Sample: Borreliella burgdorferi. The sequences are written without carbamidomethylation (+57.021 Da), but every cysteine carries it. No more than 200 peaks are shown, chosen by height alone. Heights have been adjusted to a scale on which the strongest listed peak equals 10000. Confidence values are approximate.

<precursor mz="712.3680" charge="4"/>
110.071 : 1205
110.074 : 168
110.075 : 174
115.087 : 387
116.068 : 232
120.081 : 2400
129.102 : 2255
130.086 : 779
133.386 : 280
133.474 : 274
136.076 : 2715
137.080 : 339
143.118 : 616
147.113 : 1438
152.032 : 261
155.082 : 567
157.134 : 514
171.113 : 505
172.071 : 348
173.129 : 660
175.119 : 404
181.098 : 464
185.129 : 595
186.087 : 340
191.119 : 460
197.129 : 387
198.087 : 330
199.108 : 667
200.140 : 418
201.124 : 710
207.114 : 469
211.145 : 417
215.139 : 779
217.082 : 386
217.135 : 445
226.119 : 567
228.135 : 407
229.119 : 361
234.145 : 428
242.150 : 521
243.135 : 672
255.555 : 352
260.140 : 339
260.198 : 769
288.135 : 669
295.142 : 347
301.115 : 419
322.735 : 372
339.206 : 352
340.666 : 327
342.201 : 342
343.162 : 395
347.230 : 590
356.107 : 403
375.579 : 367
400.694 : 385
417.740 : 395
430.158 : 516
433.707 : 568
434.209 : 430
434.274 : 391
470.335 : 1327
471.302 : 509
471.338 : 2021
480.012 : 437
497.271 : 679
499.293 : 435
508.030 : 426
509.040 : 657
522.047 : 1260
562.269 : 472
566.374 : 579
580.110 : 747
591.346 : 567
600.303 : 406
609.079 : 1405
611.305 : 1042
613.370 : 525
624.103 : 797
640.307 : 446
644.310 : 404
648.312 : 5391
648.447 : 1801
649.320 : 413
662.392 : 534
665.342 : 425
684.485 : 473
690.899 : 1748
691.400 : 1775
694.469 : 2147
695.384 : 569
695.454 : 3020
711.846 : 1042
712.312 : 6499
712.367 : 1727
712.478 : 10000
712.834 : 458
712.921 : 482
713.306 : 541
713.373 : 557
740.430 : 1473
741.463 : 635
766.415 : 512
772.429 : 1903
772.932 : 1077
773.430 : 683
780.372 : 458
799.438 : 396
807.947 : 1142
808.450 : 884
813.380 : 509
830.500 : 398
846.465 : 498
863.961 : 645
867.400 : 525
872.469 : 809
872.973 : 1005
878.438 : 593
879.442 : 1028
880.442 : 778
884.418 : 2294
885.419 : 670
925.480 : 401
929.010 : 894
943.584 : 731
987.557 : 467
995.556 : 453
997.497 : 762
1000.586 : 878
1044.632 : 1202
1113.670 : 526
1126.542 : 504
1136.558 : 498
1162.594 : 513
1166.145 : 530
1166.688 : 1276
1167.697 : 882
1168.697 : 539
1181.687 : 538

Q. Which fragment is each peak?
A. [(110.071, "imm(H)"), (129.102, "y1-H2O+"), (130.086, "y1-NH3+"), (136.076, "imm(Y)"), (137.080, "imm(Y) iso1"), (147.113, "y1+"), (185.129, "a2+"), (347.230, "y3+"), (591.346, "y10++"), (662.392, "y12++"), (690.899, "y13++"), (691.400, "y13++ iso1"), (712.367, "precursor++++"), (772.429, "y14++"), (772.932, "y14++ iso1"), (773.430, "y14++ iso2"), (799.438, "y15-NH3++"), (807.947, "y15++"), (808.450, "y15++ iso1"), (830.500, "y7+"), (863.961, "y16-NH3++"), (872.469, "y16++"), (872.973, "y16++ iso1"), (929.010, "y17++"), (943.584, "y8+"), (1044.632, "y9+"), (1181.687, "y10+")]

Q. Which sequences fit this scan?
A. (ac)-LGEM(ox)EVW(ox)ALEAYGAAHTLQELLTVK, 0.90

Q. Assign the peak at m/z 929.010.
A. That peak, m/z 929.010, is y17++: the last 17 residues (LEAYGAAHTLQELLTVK), charge 2+.

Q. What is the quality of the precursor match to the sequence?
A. Error in ppm: +7.8 (calculated m/z 712.3625).